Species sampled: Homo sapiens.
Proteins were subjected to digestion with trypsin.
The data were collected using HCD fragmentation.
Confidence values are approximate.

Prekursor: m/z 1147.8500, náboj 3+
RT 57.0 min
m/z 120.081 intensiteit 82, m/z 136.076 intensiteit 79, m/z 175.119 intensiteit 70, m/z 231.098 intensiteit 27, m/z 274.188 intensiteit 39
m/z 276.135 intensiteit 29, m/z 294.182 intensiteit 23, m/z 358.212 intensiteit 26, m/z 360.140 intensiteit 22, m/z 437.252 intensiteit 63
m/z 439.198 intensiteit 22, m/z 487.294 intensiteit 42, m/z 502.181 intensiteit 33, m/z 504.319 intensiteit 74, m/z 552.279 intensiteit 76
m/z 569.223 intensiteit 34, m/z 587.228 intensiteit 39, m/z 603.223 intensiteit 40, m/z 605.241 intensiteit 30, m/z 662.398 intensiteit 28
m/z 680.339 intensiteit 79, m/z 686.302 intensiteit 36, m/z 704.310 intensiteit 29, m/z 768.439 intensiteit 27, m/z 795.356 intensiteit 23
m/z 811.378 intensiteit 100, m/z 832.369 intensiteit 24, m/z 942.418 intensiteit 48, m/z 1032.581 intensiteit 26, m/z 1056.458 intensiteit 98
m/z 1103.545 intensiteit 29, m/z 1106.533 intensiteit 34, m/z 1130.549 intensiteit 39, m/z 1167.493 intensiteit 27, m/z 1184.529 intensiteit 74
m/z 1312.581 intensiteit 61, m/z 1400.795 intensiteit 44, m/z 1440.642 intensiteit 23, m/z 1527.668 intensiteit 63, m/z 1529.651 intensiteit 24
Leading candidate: TEESSAVQYFQFYGYLSQQQNMMQDYVR picked at isotope +1
Estimated confidence: 0.90
Could also be: -
Modified residues: none
Chemical formula: C152H218N38O50S2
Protein match: Histone-arginine methyltransferase CARM1 (CARM1, Q86X55)
Protein positions: 141-168
Species: Homo sapiens
Measured neutral mass: 3440.528 Da (M+1 peak)
Ion assignments:
* 120.08 = immonium F
* 136.08 = immonium Y
* 175.12 = y1
* 231.10 = b2
* 274.19 = y2
* 276.14 = int FQ
* 360.14 = b3
* 437.25 = y3
* 439.20 = int QYF
* 552.28 = y4
* 587.23 = b6-H2O
* 605.24 = b6
* 680.34 = y5
* 686.30 = b7-H2O
* 704.31 = b7
* 811.38 = y6
* 832.37 = b8
* 942.42 = y7
* 1056.46 = y8
* 1167.49 = y9-NH3
* 1184.53 = y9
* 1312.58 = y10
* 1440.64 = y11
* 1527.67 = y12